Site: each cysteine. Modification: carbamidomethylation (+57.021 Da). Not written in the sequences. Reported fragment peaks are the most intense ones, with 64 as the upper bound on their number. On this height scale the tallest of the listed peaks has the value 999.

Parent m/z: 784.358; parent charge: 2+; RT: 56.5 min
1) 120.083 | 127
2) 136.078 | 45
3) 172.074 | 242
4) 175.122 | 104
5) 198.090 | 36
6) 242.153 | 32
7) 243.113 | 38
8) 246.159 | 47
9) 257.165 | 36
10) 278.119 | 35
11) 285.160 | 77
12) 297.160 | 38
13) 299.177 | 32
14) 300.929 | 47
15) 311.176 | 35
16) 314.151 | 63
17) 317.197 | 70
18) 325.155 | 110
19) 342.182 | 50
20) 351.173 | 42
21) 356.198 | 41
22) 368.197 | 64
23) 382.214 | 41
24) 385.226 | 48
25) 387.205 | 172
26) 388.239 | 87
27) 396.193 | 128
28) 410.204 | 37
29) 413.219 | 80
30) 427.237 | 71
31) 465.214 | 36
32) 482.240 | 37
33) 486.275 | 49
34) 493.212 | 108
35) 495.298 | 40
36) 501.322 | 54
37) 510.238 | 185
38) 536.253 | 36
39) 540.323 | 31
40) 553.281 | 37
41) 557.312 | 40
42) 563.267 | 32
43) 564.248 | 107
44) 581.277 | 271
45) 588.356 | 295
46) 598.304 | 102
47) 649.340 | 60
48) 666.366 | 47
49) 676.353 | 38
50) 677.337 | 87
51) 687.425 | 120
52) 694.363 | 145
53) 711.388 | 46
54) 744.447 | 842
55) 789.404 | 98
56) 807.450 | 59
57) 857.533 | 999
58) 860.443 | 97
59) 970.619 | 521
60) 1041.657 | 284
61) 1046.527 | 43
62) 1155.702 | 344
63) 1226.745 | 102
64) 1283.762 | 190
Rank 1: DGFSDWATMAVPDR
Assignment confidence: 90%
Could also be: nothing close
Modified residues: none; Molecular formula: C68H98N18O23S; Calculated monoisotopic mass: 1566.6773 Da; Explained intensity: 13%; Cleavages seen: 8 of 13; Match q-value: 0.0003; Measured neutral mass: 1566.701 Da; Order not fixed by the main ion series: D1-S4, T8-M9, P12-D13
Assigned peaks:
m/z 120.083: immonium F
m/z 175.122: y1
m/z 387.205: y3
m/z 486.275: y4
m/z 557.312: y5
m/z 581.277: y10^2
m/z 789.404: y7
m/z 860.443: y8
m/z 1046.527: y9
Likely co-fragmented peptide: GNLGANAILGVSIAAAR, charge 2, m/z 784.46; its peaks: b2 172.074, y2 246.159, b3 285.160, y3 317.197, b4 342.182, y4 388.239, b5 413.219, y5 501.322, y6 588.356, b7 598.304, y7 687.425, b8 711.388, y8 744.447, y9 857.533, y10 970.619, y11 1041.657, y12 1155.702, y13 1226.745, y14 1283.762

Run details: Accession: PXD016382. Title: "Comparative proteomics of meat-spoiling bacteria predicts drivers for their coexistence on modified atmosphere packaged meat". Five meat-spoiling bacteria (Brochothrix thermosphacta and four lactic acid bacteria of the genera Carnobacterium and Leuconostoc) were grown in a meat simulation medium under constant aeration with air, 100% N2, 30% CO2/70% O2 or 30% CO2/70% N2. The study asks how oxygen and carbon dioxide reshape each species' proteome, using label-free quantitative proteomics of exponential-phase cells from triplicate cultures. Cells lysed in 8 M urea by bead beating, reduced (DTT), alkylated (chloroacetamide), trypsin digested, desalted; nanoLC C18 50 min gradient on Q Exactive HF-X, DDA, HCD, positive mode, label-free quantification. Conditions of this sample: material: bacterial cells; medium: meat simulation medium; time: exponential growth phase. Protease used: trypsin. MS/MS on Q Exactive HF-X, fragmentation by HCD.